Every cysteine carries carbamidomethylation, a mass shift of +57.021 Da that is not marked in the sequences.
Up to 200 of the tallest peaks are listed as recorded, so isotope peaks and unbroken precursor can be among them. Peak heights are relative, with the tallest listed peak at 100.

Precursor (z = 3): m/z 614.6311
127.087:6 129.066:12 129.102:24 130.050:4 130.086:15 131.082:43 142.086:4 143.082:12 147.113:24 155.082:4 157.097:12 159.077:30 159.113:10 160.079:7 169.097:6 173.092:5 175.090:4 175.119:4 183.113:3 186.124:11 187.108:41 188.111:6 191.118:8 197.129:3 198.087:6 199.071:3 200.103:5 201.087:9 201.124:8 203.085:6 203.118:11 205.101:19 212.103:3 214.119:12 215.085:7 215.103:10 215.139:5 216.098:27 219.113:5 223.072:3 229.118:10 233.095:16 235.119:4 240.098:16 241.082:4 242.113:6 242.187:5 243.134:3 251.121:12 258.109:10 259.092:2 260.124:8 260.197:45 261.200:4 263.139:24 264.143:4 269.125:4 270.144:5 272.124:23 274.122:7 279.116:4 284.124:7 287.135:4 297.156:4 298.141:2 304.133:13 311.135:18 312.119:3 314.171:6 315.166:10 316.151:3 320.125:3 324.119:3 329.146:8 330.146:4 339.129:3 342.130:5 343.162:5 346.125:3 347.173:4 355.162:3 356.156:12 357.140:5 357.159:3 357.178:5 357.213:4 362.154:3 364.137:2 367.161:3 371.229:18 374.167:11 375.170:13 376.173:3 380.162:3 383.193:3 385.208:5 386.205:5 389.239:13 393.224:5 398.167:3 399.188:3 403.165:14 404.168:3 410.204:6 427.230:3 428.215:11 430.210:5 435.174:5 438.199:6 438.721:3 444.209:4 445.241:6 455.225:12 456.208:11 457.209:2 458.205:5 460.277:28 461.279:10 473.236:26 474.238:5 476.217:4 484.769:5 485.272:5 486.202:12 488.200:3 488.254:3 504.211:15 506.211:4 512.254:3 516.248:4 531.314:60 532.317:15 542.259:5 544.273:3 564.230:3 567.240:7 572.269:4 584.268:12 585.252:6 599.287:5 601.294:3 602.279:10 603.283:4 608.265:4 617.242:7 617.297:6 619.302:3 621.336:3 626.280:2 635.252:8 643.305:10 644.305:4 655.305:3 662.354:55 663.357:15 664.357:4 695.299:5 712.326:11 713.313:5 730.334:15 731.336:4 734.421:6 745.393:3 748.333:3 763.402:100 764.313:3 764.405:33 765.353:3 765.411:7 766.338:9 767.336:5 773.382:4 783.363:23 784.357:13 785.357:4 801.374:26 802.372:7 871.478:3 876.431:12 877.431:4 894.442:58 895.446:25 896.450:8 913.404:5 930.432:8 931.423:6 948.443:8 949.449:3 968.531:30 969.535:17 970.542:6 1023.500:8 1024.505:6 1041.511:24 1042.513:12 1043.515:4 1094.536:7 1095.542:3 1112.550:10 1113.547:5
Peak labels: y1 at 147.113, y2 at 260.197, y3 at 389.239, y4 at 460.277, y5 at 531.314, y6 at 662.354, y7 at 763.402, y8 at 894.442, y9 at 1041.511, y10 at 1112.550, b2 at 159.077, b3 at 260.124, b4 at 374.167, b5 at 473.236, b6 at 602.279, b7 at 730.334, b8 at 801.374, b9 at 948.443, y1-H2O at 129.102, y1-NH3 at 130.086, y2-H2O at 242.187, y3-H2O at 371.229, y7-H2O at 745.393, y8-H2O at 876.431, y8-H2O^2+ at 438.721, y9-H2O at 1023.500, y9-H2O^2+ at 512.254, y10-H2O at 1094.536, b3-H2O at 242.113, b4-H2O at 356.156, b4-NH3 at 357.140, b5-H2O at 455.225, b5-NH3 at 456.208, b6-H2O at 584.268, b6-NH3 at 585.252, b7-H2O at 712.326, b7-NH3 at 713.313, b8-H2O at 783.363, b9-H2O at 930.432, b9-NH3 at 931.423, a2 at 131.082, a5 at 445.241, a8 at 773.382, int. AA at 143.082, int. AT-H2O at 155.082, int. AT at 173.092, int. MA-CO at 175.090, int. NV-CO at 186.124, int. AF-CO at 191.118, int. TN-H2O at 198.087, int. QA at 200.103, int. AE at 201.087, int. VE-CO at 201.124, int. MA at 203.085, int. MT-CO at 205.101, int. NV at 214.119, int. MT-H2O at 215.085, int. EI-CO at 215.139, int. TN at 216.098, int. AF at 219.113, int. VE at 229.118, int. MT at 233.095, int. EQ-H2O at 240.098, int. EI at 243.134, int. FM-CO at 251.121, int. EQ at 258.109, int. ATN-H2O at 269.125, int. AAE at 272.124, int. MAA at 274.122, int. FM at 279.116, int. ATN at 287.135, int. TNV-H2O at 297.156, int. TMA at 304.133, int. EQA-H2O at 311.135, int. AEI at 314.171, int. TNV at 315.166, int. EQA at 329.146, int. NVE at 343.162, int. MTM-H2O at 346.125, int. QAF at 347.173, int. VEQ at 357.178, int. FMT-H2O at 362.154, int. MTM at 364.137, int. TMAA at 375.170, int. FMT at 380.162, int. AAEI at 385.208, int. ATNV at 386.205, int. MAAE at 403.165, int. VEQA at 428.215, int. MTMA at 435.174, int. TNVE at 444.209, int. EQAF at 476.217, b2 13C at 160.079, y2 13C at 261.200, int. EQA 13C at 330.146, b4-H2O 13C at 357.159, int. TMAA 13C at 376.173, int. MAAE 13C at 404.168, b5-NH3 13C at 457.209, y4 13C at 461.279, b5 13C at 474.238, y5 13C at 532.317, b6 13C at 603.283, y6 13C at 663.357, y6 13C2 at 664.357, b7 13C at 731.336, y7 13C at 764.405, y7 13C2 at 765.411, b8 13C at 802.372, y8-H2O 13C at 877.431, y8 13C at 895.446, y8 13C2 at 896.450, b9 13C at 949.449, y9-H2O 13C at 1024.505, y9 13C at 1042.513, y9 13C2 at 1043.515, y10-H2O 13C at 1095.542, y10 13C at 1113.547
Ranking:
  SATNVEQAFMTMAAEIK [near certain]
Formula: C78H128N20O27S2; Calculated mass: 1840.8699 Da; Precursor mass error: +0.8 ppm; Explained intensity: 74%; Bonds covered: 15 of 16; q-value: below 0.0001; From protein: RAB1A, member RAS onco family (rab1aa, A0A8P4GLC8); Protein positions: 154-170; Organism: Dicentrarchus labrax; Neutral mass: 1840.871 Da

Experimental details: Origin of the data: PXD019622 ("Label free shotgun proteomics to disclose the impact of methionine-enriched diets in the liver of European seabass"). Derived from Dicentrarchus labrax. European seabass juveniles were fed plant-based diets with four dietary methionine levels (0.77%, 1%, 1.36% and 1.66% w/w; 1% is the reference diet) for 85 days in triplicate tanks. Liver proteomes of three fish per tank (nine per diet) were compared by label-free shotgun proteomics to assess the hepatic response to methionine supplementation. Sample conditions: material: liver; time: 85 days of feeding. The digesting enzyme was trypsin. Spectrometer: Q Exactive.